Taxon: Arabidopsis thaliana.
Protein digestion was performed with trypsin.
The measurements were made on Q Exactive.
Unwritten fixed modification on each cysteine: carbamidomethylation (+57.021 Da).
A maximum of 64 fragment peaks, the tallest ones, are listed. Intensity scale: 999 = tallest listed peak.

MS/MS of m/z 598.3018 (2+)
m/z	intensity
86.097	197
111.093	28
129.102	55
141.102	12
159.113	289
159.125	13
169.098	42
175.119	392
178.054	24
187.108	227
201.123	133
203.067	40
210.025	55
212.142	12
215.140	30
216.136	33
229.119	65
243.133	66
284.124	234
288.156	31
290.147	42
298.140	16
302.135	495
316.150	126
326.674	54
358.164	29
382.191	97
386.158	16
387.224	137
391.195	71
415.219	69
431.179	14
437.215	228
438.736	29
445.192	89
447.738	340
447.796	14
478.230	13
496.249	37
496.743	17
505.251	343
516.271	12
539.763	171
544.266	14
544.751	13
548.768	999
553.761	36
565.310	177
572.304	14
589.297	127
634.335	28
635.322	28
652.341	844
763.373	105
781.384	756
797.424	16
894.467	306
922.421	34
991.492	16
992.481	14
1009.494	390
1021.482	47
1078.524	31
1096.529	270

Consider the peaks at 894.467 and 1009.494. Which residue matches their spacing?
The difference is 115.027, which corresponds to aspartate (D), residue mass 115.027.

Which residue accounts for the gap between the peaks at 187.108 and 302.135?
For a gap of 115.027, the match is aspartate (D), with residue mass 115.027.

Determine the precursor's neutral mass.
1194.589 Da, where the mass equals 2 times (m/z − 1.00728).

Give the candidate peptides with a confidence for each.
VSDLESKFDR
Posterior probability: 99%

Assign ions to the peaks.
86.10 -> Imm-L/I; 159.11 -> a2; 169.10 -> b2-H2O; 175.12 -> y1; 187.11 -> b2; 201.12 -> internal DL-CO; 203.07 -> internal SD; 215.14 -> internal LE-CO; 216.14 -> internal SK; 229.12 -> internal DL; 243.13 -> internal LE; 284.12 -> b3-H2O; 290.15 -> y2; 298.14 -> internal SDL-H2O; 302.14 -> b3; 316.15 -> internal SDL; 326.67 -> y5²⁺; 358.16 -> internal DLE; 382.19 -> y6-H2O²⁺; 387.22 -> a4; 391.20 -> y6²⁺; 415.22 -> b4; 437.22 -> y3; 438.74 -> y7-H2O²⁺; 445.19 -> internal SDLE; 447.74 -> y7²⁺; 478.23 -> internal SKFD; 496.25 -> y8-H2O²⁺; 496.74 -> y8-NH3²⁺; 505.25 -> y8²⁺; 516.27 -> a5; 539.76 -> y9-H2O²⁺; 544.27 -> b5; 548.77 -> y9²⁺; 565.31 -> y4; 589.30 -> precursor-H2O²⁺; 634.34 -> y5-H2O; 652.34 -> y5; 763.37 -> y6-H2O; 781.38 -> y6; 894.47 -> y7; 991.49 -> y8-H2O; 1009.49 -> y8; 1021.48 -> b9; 1078.52 -> y9-H2O; 1096.53 -> y9

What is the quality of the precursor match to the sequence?
The calculated value is m/z 598.3013, and the resulting error is +0.8 ppm.

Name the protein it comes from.
BAG family molecular chaperone regulator 7 (BAG7, Q9LVA0), residues 96 to 105 (other genes whose proteins hold it: 3).

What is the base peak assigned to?
m/z 548.768 is assigned as y9²⁺, that is, the last 9 residues (SDLESKFDR), charge 2+.

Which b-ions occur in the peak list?
b2, b3, b4, b5 and b9.